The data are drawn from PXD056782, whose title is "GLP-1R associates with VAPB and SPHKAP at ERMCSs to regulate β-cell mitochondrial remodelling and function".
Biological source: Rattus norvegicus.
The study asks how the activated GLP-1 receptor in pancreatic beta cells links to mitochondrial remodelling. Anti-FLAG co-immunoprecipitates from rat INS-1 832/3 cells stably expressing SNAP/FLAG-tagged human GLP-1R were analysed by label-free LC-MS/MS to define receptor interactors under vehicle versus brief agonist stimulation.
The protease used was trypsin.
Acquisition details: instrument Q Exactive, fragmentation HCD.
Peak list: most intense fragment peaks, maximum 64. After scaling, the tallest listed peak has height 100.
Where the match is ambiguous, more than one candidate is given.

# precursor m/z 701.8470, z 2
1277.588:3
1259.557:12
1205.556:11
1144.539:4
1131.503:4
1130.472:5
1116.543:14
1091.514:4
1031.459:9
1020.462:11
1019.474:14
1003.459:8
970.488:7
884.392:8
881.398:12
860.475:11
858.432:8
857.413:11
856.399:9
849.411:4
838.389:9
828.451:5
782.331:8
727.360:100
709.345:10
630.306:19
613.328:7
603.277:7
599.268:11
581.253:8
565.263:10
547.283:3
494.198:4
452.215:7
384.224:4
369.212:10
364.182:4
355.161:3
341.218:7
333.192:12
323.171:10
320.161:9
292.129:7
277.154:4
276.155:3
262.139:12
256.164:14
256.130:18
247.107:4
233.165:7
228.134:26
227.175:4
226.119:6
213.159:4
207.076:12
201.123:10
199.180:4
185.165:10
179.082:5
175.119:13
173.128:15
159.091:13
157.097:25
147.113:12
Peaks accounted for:
- 147.113: y1
- 276.155: y2
- 630.306: y5
- 727.360: y6
- 364.182: y6(2+)
- 856.399: y7
- 1019.474: y8
- 157.097: b1
- 256.164: b2
- 384.224: b3
- 547.283: b4
- 709.345: y6-18
- 838.389: y7-18
- 565.263: y9-18(2+)
- 323.171: int(PPQ)
- 355.161: int(PQE)
- 452.215: int(EPPQ)
- 581.253: int(PPQEE)
Proposed peptide: [+43.0058]-LVQYEPPQEEK, 90%
PTMs: carbamylation on the N-terminus
Formula: C62H95N15O22
Matched intensity: 40%
Backbone bonds with an ion: 8 of 10
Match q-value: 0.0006
Precursor neutral mass: 1401.679 Da